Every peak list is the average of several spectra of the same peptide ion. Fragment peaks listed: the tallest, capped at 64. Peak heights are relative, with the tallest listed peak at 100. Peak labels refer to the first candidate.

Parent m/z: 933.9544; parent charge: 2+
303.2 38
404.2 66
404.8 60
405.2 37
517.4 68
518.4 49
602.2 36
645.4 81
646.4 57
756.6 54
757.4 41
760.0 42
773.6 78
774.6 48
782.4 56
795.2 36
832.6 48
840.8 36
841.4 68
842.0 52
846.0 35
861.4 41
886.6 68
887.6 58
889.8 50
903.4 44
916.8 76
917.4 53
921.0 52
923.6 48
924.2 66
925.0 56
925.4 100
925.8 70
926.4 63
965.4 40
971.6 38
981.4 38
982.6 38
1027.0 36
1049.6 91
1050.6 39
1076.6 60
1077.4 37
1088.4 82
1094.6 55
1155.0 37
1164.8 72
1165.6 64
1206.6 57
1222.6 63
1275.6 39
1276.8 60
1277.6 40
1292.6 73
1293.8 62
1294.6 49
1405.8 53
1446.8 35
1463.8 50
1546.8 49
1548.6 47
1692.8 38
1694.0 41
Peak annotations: y3 303.2 | y4 404.2 | y5 517.4 | y6 645.4 | y7 773.6 | y8 886.6 | y9 1049.6 | y10 1164.8 | y11 1292.6 | y12 1405.8 | b9 981.4 | b10 1094.6 | b11 1222.6 | b13 1463.8 | b16 1692.8 | b14-H2O 1546.8 | y7 isotope 774.6 | y9 isotope 1050.6 | b16 isotope 1694.0
Best hit: ADMGSIQDYLQQITGAR
Confidence in the match: 99%
Could also be: none in contention
PTMs: none; Monoisotopic mass: 1865.8942 Da; Share of listed intensity explained: 33%

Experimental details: Sample source (organism): Danio rerio. For these spectra the fragmentation method was CID. The fragment scans are low resolution (about ±0.5 m/z).